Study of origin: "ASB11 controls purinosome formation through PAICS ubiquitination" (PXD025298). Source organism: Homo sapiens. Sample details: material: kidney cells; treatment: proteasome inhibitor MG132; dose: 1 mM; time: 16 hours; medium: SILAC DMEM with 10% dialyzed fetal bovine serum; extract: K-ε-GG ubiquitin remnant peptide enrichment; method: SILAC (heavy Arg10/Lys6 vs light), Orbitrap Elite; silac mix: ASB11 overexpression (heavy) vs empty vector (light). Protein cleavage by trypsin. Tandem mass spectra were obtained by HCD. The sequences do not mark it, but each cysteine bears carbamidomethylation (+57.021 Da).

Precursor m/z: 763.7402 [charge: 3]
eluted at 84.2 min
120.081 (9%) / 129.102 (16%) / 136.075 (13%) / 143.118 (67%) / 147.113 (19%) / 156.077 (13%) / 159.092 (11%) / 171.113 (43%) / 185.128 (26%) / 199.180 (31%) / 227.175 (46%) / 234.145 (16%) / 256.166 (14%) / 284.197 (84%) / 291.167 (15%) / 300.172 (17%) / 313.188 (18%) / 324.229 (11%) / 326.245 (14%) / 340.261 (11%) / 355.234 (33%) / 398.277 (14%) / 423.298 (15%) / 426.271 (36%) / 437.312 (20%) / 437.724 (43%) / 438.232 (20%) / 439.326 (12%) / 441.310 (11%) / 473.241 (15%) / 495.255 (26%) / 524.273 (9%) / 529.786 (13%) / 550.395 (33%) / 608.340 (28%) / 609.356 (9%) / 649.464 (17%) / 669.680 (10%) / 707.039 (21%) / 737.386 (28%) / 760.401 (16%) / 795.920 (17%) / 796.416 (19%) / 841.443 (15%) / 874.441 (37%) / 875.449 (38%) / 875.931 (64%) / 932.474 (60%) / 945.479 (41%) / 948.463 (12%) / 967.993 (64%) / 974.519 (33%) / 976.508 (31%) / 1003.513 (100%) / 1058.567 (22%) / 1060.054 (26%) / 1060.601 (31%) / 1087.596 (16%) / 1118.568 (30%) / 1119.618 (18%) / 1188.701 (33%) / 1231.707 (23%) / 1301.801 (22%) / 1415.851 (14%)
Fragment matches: nothing assigned
Peptide: unidentified